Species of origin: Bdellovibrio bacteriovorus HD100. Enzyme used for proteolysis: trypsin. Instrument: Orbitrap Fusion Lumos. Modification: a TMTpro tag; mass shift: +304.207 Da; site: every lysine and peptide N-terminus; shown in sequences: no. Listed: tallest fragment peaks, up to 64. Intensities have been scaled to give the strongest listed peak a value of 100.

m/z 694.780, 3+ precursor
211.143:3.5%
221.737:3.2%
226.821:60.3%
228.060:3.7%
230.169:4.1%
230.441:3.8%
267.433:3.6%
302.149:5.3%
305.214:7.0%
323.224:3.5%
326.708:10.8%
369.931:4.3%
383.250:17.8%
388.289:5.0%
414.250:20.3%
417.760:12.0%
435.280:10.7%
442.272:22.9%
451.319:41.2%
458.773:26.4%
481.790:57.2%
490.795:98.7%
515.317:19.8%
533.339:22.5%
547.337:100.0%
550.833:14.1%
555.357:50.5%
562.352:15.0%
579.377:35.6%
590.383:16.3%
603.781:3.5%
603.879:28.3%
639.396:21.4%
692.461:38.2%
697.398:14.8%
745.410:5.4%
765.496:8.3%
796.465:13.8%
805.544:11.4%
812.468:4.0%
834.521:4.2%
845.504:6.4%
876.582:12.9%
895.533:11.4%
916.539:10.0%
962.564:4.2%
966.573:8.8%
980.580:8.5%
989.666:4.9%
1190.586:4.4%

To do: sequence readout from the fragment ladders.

For the precursor at m/z 694.780 in charge state 3+, the neutral mass is 2081.318 Da.

y fragments, read from the C-terminus, starting with one water and one proton (19.018):
y1 451.319: +432.301 = K(+304.21)
y2 579.377: +128.058 = Q
y3 692.461: +113.084 = L/I
y4 805.544: +113.083 = L/I
y5 876.582: +71.038 = A
y6 989.666: +113.084 = L/I
Delta (MH+ - last y): 1092.66 = a gap that this step does not resolve

Reading from the N-terminal end, the b series starts at a proton (1.007):
b1 442.272: +441.265 = H with the terminal +304.21
b2 555.357: +113.085 = L/I
b4 765.496: +210.139 = tentatively L/I + P, order unknown
b6 980.580: +215.084 = tentatively N + T, or Q + S, order unknown

Between the cleavages of b 980.580 and y 989.666, by the precursor mass: 113.09 = L/I

These singly charged ions give only part of the sequence: HL{210.139}{215.084}LLALLQK. Read L as L or I.

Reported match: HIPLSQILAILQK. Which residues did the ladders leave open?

Gap 210.139 -> PL (210.137)
Gap 215.084 -> SQ (215.091)
The whole peptide comes to 2081.322 Da, against 2081.318 measured.

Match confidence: confident
Assigned peaks: int(IP) 211.143, tag ion 305.214, b3 2+ 326.708, b4 2+ 383.250, b5-H2O 2+ 417.760, b1 442.272, y1 451.319, b6-H2O 2+ 481.790, b6 2+ 490.795, b7 2+ 547.337, b2 555.357, y2-NH3 562.352, y2 579.377, b8 2+ 603.879, b9 2+ 639.396, y3 692.461, b4 765.496, y4 805.544, b5-H2O 834.521, y5 876.582, b6-H2O 962.564, b6 980.580, y6 989.666